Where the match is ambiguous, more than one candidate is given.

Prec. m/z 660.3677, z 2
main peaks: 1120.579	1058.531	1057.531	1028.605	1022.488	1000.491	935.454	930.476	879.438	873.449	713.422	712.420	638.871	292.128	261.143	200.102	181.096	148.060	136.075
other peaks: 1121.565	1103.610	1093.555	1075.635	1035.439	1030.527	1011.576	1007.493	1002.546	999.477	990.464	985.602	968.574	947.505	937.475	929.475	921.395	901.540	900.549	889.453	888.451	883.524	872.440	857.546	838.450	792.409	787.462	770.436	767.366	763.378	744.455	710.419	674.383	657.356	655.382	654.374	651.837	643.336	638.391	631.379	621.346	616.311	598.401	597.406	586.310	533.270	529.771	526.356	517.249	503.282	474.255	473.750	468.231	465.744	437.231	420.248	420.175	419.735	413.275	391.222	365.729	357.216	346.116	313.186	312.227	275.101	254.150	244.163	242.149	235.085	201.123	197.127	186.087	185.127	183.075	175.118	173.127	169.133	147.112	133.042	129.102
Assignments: y1 at 147.112; y4 at 503.282; y5 at 674.383; y6 at 787.462; y7 at 900.549; y8 at 1028.605; b2 at 292.128; b4 at 533.270; b7++ at 473.750; y1-H2O at 129.102; y3-NH3 at 357.216; y5-NH3 at 657.356; y6-NH3 at 770.436; y7-NH3 at 883.524; y8-NH3 at 1011.576; b2-NH3 at 275.101; b7-NH3 at 929.475; imm. Y at 136.075
Putative IDs:
  YQQLIK[Carbamyl]ENLK | 0.90
Mass error: -2.8 ppm
Intensity explained: 18%
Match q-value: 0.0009
From protein: Methylmalonate-semialdehyde/malonate-semialdehyde dehydrogenase [acylating], mitochondrial (ALDH6A1, Q02252)
Position in protein: 108-117
Neutral mass: 1318.721 Da
Residues whose order the peaks leave open: Y1-Q2, N8-L9

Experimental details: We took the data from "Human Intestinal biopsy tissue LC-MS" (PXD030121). Sample source (organism): Homo sapiens. Recorded for this sample: material: colon biopsy tissue; clinical group: severe ulcerative colitis; treatment: none (no infliximab history). Cleaved with trypsin. Instrument: Orbitrap Exploris 480 (fragmentation by HCD).